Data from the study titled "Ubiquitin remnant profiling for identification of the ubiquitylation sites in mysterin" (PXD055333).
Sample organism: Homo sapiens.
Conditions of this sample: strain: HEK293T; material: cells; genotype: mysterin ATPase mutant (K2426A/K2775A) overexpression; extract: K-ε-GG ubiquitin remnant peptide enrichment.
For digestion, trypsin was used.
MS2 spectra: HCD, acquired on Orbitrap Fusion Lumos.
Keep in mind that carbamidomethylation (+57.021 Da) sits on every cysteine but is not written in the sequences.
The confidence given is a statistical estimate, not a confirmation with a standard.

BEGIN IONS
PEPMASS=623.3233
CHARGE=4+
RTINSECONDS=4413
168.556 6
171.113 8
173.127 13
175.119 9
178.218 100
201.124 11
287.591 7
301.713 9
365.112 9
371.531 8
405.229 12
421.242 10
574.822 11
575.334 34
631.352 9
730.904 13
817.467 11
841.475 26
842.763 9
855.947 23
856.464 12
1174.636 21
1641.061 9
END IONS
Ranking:
#1 GLDKVM(+15.99)ETQAQVDELK(+114.04)GIMVR: 0.90
Formula: C104H180N30O36S2 | Taxon: Homo sapiens | Stretches of unproven order: G1-L2, D3-V12, D13-L15, G17-I18, M19-V20
Ions assigned: b2 = 171.11 | y1 = 175.12 | y3 = 405.23 | y5 = 575.33 | y6 = 817.47 | y9 = 1174.64